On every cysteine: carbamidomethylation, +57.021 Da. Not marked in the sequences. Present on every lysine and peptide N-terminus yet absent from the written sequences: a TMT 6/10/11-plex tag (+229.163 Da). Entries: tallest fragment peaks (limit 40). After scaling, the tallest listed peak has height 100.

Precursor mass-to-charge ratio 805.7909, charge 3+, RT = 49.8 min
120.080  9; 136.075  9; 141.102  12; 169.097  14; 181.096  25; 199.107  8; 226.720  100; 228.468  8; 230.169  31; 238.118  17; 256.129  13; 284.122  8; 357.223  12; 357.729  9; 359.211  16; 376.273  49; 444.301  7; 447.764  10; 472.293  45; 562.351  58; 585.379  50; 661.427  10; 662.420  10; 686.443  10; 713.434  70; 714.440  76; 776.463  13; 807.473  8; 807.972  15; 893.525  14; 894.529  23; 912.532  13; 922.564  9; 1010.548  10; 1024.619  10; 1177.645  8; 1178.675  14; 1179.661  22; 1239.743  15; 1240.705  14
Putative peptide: EIIQPTIVDPASFNVWK (almost certain, 99%)
Chemical formula: C108[13C]8H181N23[15N]2O30; Error: -4.4 ppm; Explained intensity: 53%; Backbone bonds with an ion: 8 of 16; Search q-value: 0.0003; Neutral mass: 2414.351 Da; Residues the ladder does not order: P5-I7, V8-D9, P10-V15
Matched peaks: 713.434 is b4 | 562.351 is y2 | 585.379 is b3 | 376.273 is y1 | 472.293 is b2 | 230.169 is cleaved tag | 181.096 is internal PT-18 | 238.118 is internal PAS-18 | 359.211 is b1 | 169.097 is internal PA | 893.525 is b6-18 | 256.129 is internal PAS | 141.102 is internal PA-28 | 1024.619 is b7 | 120.080 is Imm-F | 1177.645 is y8 | 284.122 is internal DPA | 199.107 is internal PT | 444.301 is a2

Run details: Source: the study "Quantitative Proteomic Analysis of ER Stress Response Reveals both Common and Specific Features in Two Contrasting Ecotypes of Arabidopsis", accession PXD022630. Source organism: Arabidopsis thaliana. The sample: material: whole seedlings. Proteolysis was carried out with trypsin. Note that the data were acquired on Q Exactive with HCD fragmentation.